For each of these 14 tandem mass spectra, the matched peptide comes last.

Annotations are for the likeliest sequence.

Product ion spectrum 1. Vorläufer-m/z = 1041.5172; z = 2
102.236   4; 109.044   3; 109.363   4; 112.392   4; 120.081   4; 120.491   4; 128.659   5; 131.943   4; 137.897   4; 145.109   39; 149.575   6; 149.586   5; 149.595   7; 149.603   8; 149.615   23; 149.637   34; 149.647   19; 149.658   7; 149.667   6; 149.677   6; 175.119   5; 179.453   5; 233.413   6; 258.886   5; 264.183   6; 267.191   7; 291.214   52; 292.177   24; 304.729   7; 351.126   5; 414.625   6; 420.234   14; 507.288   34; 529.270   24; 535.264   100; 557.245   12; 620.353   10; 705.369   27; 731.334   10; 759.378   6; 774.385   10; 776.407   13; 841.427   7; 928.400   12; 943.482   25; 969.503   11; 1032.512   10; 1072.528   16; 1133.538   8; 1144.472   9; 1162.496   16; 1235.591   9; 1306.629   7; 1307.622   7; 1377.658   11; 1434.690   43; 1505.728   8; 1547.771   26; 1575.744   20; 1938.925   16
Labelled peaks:
291.214: y1
507.288: y3
731.334: y5
943.482: y7
1072.528: y8
1235.591: y9
1306.629: y10
1377.658: y11
1434.690: y12
1547.771: y13
774.385: y13^2+
292.177: b1
420.234: b2
535.264: b3
705.369: b5
776.407: b6
1575.744: b13
759.378: b6-NH3
264.183: a1
1032.512: parent-H2O^2+
120.081: imm(F)
145.109: whole tag
1307.622: y10 isotope
Suggested sequence: (+144.10)-FQDLGAAYEVLSDSEK(+144.10) with a sodium ion in place of a proton (+21.982 Da) (unlocalised)
Probability correct: 90%
Species: Mus musculus

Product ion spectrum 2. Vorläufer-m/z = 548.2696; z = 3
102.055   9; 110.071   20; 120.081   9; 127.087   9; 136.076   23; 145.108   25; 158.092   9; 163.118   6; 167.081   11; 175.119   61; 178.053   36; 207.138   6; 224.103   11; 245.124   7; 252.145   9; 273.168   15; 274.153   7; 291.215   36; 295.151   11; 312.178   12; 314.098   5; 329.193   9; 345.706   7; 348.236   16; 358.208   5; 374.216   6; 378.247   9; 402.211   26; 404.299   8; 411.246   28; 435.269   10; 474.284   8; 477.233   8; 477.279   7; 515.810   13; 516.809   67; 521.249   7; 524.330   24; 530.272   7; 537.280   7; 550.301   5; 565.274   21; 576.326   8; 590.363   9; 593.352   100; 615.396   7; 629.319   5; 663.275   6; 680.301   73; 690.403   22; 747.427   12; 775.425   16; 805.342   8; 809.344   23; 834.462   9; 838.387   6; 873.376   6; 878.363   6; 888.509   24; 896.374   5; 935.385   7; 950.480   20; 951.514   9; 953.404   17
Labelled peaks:
175.119: y1
312.178: y2
411.246: y3
524.330: y4
593.352: y5
690.403: y6
345.706: y6^2+
747.427: y7
374.216: y7^2+
834.462: y8
273.168: b1
402.211: b2
565.274: b3
680.301: b4
809.344: b5
896.374: b6
953.404: b7
158.092: y1-NH3
295.151: y2-NH3
576.326: y5-NH3
663.275: b4-NH3
878.363: b6-H2O
935.385: b7-H2O
537.280: a3
167.081: PS(-18.01) internal
224.103: GPS(-18.01) internal
102.055: imm(E)
110.071: imm(H)
136.076: imm(Y)
145.108: whole tag
Suggested sequence: (+144.10)-QEYDESGPS(-18.01)IVHR
Probability correct: 90%
Error: +0.1 ppm | Intensity explained: 60%

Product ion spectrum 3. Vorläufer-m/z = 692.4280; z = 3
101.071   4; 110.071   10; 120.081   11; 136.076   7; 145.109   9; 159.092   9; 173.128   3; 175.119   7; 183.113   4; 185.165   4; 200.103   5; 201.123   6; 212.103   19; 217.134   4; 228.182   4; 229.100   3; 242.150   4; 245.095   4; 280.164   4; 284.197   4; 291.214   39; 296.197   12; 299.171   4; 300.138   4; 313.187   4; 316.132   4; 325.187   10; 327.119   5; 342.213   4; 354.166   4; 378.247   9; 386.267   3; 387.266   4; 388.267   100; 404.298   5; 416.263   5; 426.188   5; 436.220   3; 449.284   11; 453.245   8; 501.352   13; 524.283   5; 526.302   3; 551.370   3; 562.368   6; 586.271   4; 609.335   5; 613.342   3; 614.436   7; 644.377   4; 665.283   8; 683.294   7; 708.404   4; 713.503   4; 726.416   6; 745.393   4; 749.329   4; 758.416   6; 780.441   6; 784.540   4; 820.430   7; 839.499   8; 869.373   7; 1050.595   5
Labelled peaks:
291.214: y1
388.267: y2
501.352: y3
614.436: y4
713.503: y5
784.540: y6
201.123: b2
726.416: b8
839.499: b9
1050.595: b11
183.113: b2-H2O
296.197: b3-H2O
609.335: b7-H2O
708.404: b8-H2O
173.128: a2
200.103: AQ internal
212.103: PN internal
242.150: IQ internal
284.197: AVL internal
299.171: QAV internal
313.187: IAQ internal
325.187: LPN internal
453.245: PNIQ internal
524.283: PNIQA internal
101.071: imm(Q)
145.109: whole tag
Suggested sequence: VTIAQGGVLPNIQAVLLPK(+144.10)
Probability correct: 99%
Error: -0.7 ppm | Intensity explained: 59%

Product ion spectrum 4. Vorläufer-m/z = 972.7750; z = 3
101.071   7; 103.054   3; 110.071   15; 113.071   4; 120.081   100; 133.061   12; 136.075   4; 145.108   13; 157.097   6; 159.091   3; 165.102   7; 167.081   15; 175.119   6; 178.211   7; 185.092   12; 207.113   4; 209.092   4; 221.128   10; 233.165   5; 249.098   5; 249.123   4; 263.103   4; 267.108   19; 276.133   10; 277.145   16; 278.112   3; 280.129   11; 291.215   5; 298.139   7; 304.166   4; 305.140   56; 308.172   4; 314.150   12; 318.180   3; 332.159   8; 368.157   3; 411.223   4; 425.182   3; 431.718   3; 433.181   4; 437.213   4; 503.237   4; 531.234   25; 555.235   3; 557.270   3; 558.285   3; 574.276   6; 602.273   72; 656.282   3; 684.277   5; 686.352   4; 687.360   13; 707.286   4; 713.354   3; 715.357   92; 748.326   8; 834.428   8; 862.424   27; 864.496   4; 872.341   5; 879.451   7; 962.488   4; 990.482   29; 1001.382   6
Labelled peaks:
133.061: y1
280.129: y2
748.326: y6
305.140: b1
531.234: b3
602.273: b4
715.357: b5
862.424: b6
990.482: b7
263.103: y2-NH3
277.145: a1
503.237: a3
574.276: a4
687.360: a5
834.428: a6
962.488: a7
157.097: PS-CO internal
167.081: PS-H2O internal
185.092: PS internal
221.128: TF-CO internal
249.098: HE-H2O internal
249.123: TF internal
267.108: HE internal
276.133: FQ internal
298.139: PEA internal
308.172: GIH internal
314.150: PSF-H2O internal
318.180: FLG internal
332.159: PSF internal
368.157: HET internal
411.223: PEAL internal
437.213: GIHE internal
686.352: PEALFQ internal
101.071: imm(Q)
110.071: imm(H)
120.081: imm(F)
145.108: whole tag
Suggested sequence: (+144.10)-C(+57.02)PEALFQPSFLGMESC(+57.02)GIHETTFN
Probability correct: 90%
Error: -0.6 ppm | Intensity explained: 85% | Termini: one end was not made by the enzyme

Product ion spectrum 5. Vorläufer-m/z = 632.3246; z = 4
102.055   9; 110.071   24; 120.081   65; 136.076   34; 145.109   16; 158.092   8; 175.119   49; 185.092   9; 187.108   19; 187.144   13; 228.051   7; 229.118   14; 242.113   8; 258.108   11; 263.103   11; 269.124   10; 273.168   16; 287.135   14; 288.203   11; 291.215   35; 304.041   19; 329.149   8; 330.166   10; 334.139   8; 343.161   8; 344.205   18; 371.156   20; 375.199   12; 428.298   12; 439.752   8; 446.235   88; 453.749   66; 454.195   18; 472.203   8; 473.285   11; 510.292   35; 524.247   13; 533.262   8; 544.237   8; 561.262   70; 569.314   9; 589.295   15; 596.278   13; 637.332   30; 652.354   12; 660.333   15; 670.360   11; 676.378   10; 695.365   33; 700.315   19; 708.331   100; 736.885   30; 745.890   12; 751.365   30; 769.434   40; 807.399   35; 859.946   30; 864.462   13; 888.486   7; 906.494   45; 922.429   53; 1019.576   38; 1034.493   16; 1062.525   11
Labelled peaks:
175.119: y1
375.199: y3
446.235: y4
561.262: y5
708.331: y6
807.399: y7
922.429: y8
273.168: b1
344.205: b2
569.314: b4
670.360: b5
769.434: b6
906.494: b7
453.749: b7^2+
1019.576: b8
510.292: b8^2+
695.365: b12^2+
745.890: b13^2+
859.946: b15^2+
158.092: y1-NH3
287.135: y2-NH3
544.237: y5-NH3
652.354: b5-H2O
888.486: b7-H2O
736.885: b13-H2O^2+
185.092: PS internal
229.118: LD internal
242.113: PSG internal
258.108: DAA internal
263.103: FD internal
330.166: TLD internal
334.139: FDA internal
371.156: PSGE internal
472.203: PSGET internal
676.378: PQTVHL internal
102.055: imm(E)
110.071: imm(H)
120.081: imm(F)
145.109: whole tag
Suggested sequence: (+144.10)-QAPQTVHLPSGETLDVFDAAER via the M+1 peak
Probability correct: 99%
Intensity explained: 73% | Species: Mus musculus

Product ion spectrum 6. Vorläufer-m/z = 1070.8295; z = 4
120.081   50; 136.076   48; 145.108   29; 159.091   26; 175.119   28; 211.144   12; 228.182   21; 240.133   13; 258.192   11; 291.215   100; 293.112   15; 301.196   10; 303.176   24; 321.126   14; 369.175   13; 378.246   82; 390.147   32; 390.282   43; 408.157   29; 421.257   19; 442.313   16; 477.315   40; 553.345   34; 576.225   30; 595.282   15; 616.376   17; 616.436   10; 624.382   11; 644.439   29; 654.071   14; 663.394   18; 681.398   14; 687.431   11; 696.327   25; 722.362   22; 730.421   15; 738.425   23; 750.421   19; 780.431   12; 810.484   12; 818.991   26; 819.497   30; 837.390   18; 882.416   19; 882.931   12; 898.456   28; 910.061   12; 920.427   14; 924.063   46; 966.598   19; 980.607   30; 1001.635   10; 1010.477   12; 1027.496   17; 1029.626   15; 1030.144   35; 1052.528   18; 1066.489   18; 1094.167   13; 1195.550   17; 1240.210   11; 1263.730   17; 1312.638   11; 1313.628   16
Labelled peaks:
291.215: y1
390.282: y2
553.345: y3
624.382: y4
681.398: y5
738.425: y6
898.456: y7
1027.496: y8
1312.638: y11
258.192: b1
644.439: b3
1001.635: b6
1263.730: b8
818.991: b10^2+
924.063: b12^2+
616.376: b12^3+
980.607: b13^2+
654.071: b13^3+
1030.144: b14^2+
1094.167: b15^2+
1240.210: b17^2+
1010.477: y8-NH3
810.484: b10-NH3^2+
616.436: a3
211.144: PL internal
293.112: YE internal
120.081: imm(F)
136.076: imm(Y)
145.108: whole tag
819.497: b10^2+ isotope
Suggested sequence: (+144.10)-LNK(+144.10)PFLFDTK(+144.10)PLIVQYEVNFQN(+0.98)GIEC(+57.02)GGAYVK(+144.10) via the M+1 peak
Probability correct: 85%
Intensity explained: 52% | Species: Mus musculus

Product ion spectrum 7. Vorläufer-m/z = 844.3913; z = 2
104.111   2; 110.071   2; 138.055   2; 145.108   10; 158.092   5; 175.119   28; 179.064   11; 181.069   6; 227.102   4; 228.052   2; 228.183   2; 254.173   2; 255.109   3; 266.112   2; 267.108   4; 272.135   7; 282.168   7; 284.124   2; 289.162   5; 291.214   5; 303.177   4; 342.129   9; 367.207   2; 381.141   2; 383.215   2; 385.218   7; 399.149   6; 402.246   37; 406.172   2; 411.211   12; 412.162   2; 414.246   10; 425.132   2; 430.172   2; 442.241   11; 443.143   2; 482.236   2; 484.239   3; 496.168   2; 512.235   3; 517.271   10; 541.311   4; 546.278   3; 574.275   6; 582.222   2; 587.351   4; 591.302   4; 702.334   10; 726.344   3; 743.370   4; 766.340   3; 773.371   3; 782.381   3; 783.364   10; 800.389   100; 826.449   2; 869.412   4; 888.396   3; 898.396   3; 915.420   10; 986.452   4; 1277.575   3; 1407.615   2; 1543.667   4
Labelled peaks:
175.119: y1
289.162: y2
402.246: y3
517.271: y4
743.370: y6
800.389: y7
915.420: y8
986.452: y9
1277.575: y11
282.168: b1
411.211: b2
574.275: b3
702.334: b4
773.371: b5
888.396: b6
158.092: y1-NH3
272.135: y2-NH3
385.218: y3-NH3
726.344: y6-NH3
782.381: y7-H2O
783.364: y7-NH3
898.396: y8-NH3
254.173: a1
383.215: a2
546.278: a3
227.102: PE internal
266.112: GPE-H2O internal
284.124: GPE internal
342.129: PED internal
399.149: N(+0.98)GPE internal
110.071: imm(H)
145.108: whole tag
Suggested sequence: (+144.10)-HEYQAN(+0.98)GPEDLNR
Probability correct: 99%
Error: -2.3 ppm | Intensity explained: 74% | Species: Mus musculus

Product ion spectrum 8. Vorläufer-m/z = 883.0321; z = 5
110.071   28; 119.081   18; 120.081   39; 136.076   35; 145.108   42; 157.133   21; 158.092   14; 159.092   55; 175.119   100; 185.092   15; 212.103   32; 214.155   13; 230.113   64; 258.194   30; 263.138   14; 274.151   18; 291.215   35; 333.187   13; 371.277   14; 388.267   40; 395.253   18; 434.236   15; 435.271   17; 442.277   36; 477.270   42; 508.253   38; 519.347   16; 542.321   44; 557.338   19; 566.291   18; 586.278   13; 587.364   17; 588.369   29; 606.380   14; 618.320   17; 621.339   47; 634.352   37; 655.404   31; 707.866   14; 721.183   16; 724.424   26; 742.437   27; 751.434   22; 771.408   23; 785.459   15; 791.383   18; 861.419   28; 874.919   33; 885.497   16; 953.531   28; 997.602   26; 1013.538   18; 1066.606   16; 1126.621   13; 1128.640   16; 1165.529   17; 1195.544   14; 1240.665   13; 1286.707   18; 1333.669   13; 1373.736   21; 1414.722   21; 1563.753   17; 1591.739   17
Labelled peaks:
175.119: y1
333.187: y3
434.236: y4
634.352: y6
771.408: y7
1013.538: y9
1126.621: y10
1240.665: y11
1414.722: y13
707.866: y13^2+
258.194: b1
395.253: b2
542.321: b3
655.404: b4
742.437: b5
953.531: b7
477.270: b7^2+
158.092: y1-NH3
724.424: b5-H2O
212.103: AGT-H2O internal
230.113: AGT internal
110.071: imm(H)
120.081: imm(F)
136.076: imm(Y)
145.108: whole tag
Suggested sequence: (+144.10)-IHFISPNIYC(+57.02)C(+57.02)GAGTAADTDMTTQLISSNLELHSLTTGR via the M+1 peak
Probability correct: 90%
Intensity explained: 48% | Species: Mus musculus

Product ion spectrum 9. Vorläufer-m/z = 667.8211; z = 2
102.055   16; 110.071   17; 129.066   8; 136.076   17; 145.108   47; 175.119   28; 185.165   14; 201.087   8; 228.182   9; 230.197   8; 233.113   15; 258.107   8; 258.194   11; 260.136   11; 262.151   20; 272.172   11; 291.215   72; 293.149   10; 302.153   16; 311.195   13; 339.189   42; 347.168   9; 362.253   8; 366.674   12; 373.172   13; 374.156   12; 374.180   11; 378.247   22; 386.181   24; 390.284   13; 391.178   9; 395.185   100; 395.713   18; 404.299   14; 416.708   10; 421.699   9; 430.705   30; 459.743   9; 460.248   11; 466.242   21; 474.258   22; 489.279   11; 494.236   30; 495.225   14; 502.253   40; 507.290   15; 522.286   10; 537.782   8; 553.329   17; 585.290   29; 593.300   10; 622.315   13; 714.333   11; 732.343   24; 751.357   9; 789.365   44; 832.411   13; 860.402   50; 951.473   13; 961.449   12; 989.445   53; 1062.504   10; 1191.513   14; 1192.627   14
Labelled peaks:
233.113: y2
339.189: b2
502.253: b3
732.343: b5
366.674: b5^2+
789.365: b6
395.185: b6^2+
860.402: b7
430.705: b7^2+
989.445: b8
495.225: b8^2+
585.290: b4-H2O
714.333: b5-H2O
386.181: b6-H2O^2+
421.699: b7-H2O^2+
311.195: a2
474.258: a3
832.411: a7
961.449: a8
129.066: GA internal
201.087: AE internal
258.107: EGA internal
102.055: imm(E)
110.071: imm(H)
136.076: imm(Y)
145.108: whole tag
Suggested sequence: (+144.10)-GHYTEGAELVD
Probability correct: 95%
Error: +0.3 ppm | Intensity explained: 55% | Termini: one end was not made by the enzyme

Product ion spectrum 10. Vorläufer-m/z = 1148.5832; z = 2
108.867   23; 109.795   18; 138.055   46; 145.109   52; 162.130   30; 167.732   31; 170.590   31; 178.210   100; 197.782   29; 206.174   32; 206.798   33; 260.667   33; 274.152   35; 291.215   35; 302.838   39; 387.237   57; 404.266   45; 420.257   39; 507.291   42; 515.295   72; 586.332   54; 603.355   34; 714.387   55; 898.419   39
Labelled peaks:
291.215: y1
420.257: y2
507.291: y3
898.419: y6
274.152: b1
387.237: b2
515.295: b3
586.332: b4
714.387: b5
145.109: whole tag
Suggested sequence: (+144.10)-ELQAQIAELQEDFESEK(+144.10) via the M+1 peak
Probability correct: 98%
Intensity explained: 48% | Species: Mus musculus

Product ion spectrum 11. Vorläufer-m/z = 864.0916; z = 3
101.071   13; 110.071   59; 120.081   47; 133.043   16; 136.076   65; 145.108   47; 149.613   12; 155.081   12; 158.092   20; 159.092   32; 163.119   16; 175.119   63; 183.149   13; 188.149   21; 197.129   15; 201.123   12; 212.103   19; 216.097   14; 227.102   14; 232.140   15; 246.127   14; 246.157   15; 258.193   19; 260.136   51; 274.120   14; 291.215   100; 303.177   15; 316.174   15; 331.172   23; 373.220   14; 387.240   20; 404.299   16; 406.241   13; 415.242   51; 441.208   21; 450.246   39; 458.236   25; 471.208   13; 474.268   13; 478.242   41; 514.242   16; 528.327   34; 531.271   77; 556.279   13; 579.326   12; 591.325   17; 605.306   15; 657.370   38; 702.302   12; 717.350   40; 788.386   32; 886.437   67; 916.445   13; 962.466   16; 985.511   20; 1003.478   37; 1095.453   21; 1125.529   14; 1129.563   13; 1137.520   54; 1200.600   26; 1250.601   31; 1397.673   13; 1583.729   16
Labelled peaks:
175.119: y1
246.157: y2
531.271: y5
717.350: y6
788.386: y7
916.445: y8
1003.478: y9
316.174: b2
415.242: b3
528.327: b4
657.370: b5
886.437: b8
985.511: b9
1129.563: b11
1200.600: b12
158.092: y1-NH3
514.242: y5-NH3
216.097: SGA internal
101.071: imm(Q)
133.043: imm(C(cam))
159.092: imm(W)
145.108: whole tag
Suggested sequence: (+144.10)-GNVLEGGDVSGALC(+57.02)ISQAWPGMAR via the M+1 peak
Probability correct: 99%
Intensity explained: 41% | Species: Mus musculus

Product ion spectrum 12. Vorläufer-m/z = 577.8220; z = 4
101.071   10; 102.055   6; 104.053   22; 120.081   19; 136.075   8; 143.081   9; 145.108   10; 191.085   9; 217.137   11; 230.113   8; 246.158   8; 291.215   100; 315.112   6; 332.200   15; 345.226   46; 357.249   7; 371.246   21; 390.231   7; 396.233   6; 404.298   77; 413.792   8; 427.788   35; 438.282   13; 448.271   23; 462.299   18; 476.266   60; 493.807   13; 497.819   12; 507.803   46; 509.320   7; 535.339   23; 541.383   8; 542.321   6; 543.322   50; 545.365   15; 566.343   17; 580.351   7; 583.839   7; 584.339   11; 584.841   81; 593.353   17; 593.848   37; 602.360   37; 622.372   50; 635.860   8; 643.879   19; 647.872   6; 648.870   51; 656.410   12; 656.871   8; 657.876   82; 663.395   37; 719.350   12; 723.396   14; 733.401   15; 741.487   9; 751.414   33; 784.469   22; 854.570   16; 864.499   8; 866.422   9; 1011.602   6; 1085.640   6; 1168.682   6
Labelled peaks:
291.215: y1
438.282: y2
509.320: y3
566.343: y4
663.395: y5
332.200: y5^2+
541.383: b4
656.410: b5
784.469: b6
1011.602: b9
101.071: imm(Q)
102.055: imm(E)
104.053: imm(M)
120.081: imm(F)
145.108: whole tag
Suggested sequence: (+144.10)-IIGLDQVAGMSETALPGAFK(+144.10) via the M+2 peak
Probability correct: 90%
Intensity explained: 22% | Species: Mus musculus

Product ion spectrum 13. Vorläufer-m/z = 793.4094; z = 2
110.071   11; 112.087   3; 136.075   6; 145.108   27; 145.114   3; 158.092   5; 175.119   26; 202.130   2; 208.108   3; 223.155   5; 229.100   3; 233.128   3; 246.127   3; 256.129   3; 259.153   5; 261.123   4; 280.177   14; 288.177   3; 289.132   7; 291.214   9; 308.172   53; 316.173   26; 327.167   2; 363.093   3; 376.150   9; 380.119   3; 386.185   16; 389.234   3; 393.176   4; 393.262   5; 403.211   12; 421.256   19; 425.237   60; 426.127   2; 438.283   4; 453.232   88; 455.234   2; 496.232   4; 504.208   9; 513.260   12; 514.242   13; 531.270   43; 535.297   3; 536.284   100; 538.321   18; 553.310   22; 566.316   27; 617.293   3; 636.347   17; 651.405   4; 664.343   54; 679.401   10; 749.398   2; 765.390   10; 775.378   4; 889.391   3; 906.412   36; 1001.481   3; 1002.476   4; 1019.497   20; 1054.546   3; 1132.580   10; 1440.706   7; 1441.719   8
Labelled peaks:
175.119: y1
403.211: y3
531.270: y4
906.412: y7
1019.497: y8
1132.580: y9
202.130: b1
259.153: b2
316.173: b3
453.232: b4
566.316: b5
679.401: b6
1054.546: b9
158.092: y1-NH3
289.132: y2-NH3
386.185: y3-NH3
513.260: y4-H2O
514.242: y4-NH3
889.391: y7-NH3
1001.481: y8-H2O
1002.476: y8-NH3
288.177: a3
425.237: a4
538.321: a5
651.405: a6
229.100: PM internal
233.128: PY-CO internal
261.123: PY internal
308.172: GHI internal
376.150: PYD internal
421.256: GHIL internal
504.208: PYDQ internal
110.071: imm(H)
112.087: imm(R-NH3)
136.075: imm(Y)
145.108: whole tag
Suggested sequence: (+144.10)-GGGHILPYDQPMR via the M+1 peak
Probability correct: 99%
Intensity explained: 66% | Species: Mus musculus

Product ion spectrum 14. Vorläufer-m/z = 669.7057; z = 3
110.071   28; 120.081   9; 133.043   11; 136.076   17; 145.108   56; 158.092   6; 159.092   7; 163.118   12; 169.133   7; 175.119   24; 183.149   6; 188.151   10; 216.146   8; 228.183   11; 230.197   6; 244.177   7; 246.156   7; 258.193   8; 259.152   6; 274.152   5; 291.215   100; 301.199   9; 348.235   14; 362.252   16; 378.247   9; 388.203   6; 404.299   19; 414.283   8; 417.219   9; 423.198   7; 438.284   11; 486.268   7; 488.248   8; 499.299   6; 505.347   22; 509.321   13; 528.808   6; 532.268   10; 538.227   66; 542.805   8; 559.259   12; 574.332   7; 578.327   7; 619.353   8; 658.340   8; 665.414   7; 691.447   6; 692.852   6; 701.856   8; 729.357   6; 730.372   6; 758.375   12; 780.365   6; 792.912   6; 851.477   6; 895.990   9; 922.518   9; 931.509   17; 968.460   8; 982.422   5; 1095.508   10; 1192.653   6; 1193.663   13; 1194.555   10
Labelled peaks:
291.215: y1
404.299: y2
505.347: y3
691.447: y5
851.477: y6
922.518: y7
895.990: y15^2+
216.146: b1
532.268: b4
388.203: b6^2+
486.268: b8^2+
542.805: b9^2+
578.327: b10^2+
658.340: b11^2+
701.856: b12^2+
758.375: b6-NH3
692.852: b12-H2O^2+
792.912: b14-H2O^2+
188.151: a1
133.043: imm(C(cam))
145.108: whole tag
Suggested sequence: (+144.10)-AC(+57.02)GVSRPVIAC(+57.02)SVTIK(+144.10) via the M+1 peak
Probability correct: 90%
Intensity explained: 42% | Species: Mus musculus

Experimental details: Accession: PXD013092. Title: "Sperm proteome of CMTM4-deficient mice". Sample origin: Mus musculus. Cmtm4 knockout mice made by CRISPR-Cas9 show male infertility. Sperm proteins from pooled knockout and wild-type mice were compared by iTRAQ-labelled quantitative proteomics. Sample details: material: sperm; itraq mix: Cmtm4 knockout and wild type. Proteins were subjected to digestion with trypsin. Source instrument: Q Exactive.